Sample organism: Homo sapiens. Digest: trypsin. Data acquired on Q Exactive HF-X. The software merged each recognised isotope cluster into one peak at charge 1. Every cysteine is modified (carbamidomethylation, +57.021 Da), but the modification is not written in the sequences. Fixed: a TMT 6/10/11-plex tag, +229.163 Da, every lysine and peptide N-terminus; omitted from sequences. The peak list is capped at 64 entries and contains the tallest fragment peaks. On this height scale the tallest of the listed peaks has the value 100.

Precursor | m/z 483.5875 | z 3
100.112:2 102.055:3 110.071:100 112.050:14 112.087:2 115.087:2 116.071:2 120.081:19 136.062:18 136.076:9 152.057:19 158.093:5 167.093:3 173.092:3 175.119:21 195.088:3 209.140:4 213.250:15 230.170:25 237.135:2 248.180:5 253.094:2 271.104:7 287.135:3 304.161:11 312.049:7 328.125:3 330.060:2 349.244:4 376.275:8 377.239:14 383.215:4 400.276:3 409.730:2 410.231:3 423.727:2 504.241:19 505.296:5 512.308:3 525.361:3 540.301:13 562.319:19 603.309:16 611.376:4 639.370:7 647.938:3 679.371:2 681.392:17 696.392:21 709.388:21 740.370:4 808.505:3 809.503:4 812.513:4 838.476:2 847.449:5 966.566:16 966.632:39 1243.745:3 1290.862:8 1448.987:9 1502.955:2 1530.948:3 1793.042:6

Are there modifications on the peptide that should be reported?
No reportable modification.

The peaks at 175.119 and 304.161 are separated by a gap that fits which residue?
They sit 129.042 apart, and that matches glutamate (E) (residue mass 129.043).

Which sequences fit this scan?
FQGFHVAEER, probability 99%

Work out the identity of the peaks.
175.119 [y1+], 304.161 [y2+], 504.241 [y4+], 603.309 [y5+], 740.370 [y6+], 377.239 [b1+], 505.296 [b2+], 562.319 [b3+], 709.388 [b4+], 423.727 [b5++], 158.093 [y1-NH3+], 287.135 [y2-NH3+], 349.244 [a1+], 681.392 [a4+], 209.140 [internal-HV-CO], 237.135 [internal-HV], 102.055 [immonium E], 110.071 [immonium H], 112.087 [immonium R-NH3], 120.081 [immonium F], 230.170 [whole tag]

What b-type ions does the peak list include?
b1, b2, b3, b4 and b5.

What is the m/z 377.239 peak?
The signal at m/z 377.239 corresponds to b1+, namely the first residue (F), charge 1+.